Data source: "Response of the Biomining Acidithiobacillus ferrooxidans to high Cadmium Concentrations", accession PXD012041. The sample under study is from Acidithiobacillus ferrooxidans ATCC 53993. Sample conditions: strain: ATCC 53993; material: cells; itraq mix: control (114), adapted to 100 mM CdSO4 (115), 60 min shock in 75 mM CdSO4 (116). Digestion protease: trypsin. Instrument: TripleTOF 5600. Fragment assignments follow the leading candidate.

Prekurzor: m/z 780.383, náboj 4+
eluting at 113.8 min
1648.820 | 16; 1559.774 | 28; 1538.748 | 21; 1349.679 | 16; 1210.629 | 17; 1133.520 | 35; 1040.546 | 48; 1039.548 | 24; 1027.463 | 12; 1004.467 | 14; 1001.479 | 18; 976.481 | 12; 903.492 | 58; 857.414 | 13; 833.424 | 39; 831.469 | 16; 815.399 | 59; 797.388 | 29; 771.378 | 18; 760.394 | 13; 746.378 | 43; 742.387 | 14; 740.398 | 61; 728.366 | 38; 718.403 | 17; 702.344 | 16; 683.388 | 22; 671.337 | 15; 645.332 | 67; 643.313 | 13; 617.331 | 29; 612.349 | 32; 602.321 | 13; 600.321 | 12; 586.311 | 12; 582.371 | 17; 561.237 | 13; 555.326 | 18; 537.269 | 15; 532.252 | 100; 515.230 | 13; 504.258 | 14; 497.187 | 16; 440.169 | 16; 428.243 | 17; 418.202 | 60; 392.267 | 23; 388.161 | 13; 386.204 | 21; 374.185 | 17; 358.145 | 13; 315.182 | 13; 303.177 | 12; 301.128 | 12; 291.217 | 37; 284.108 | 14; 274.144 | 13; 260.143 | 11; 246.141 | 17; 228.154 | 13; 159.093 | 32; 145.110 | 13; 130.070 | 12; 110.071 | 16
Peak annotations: 291.217 -> y1 | 392.267 -> y2 | 555.326 -> y3 | 612.349 -> y4 | 683.388 -> y5 | 740.398 -> y6 | 1040.546 -> y8 | 1210.629 -> y10 | 671.337 -> y11++ | 303.177 -> b2 | 418.202 -> b3 | 532.252 -> b4 | 645.332 -> b5 | 746.378 -> b6 | 833.424 -> b7 | 1133.520 -> b9 | 1538.748 -> y14-CH4SO | 515.230 -> b4-NH3 | 728.366 -> b6-H2O | 815.399 -> b7-H2O | 1001.479 -> b8-H2O | 301.128 -> internal WN | 388.161 -> internal SWN | 110.071 -> immonium H | 159.093 -> immonium W | 145.110 -> whole tag
Rank 1: [+144.1021]-GTDNLTSWNVGVQGGM[+15.9949]MGIHYGAGYTK[+144.1021]
P(correct): 0.80
Next best: [+144.1021]-GTDNLTSWNVGVQGGMM[+15.9949]GIHYGAGYTK[+144.1021] (prob. 0.20)
Protein: Major outer membrane protein 40 (omp40, Q9Z4J5)
Position in protein: 252-278
Organism: Acidithiobacillus ferrooxidans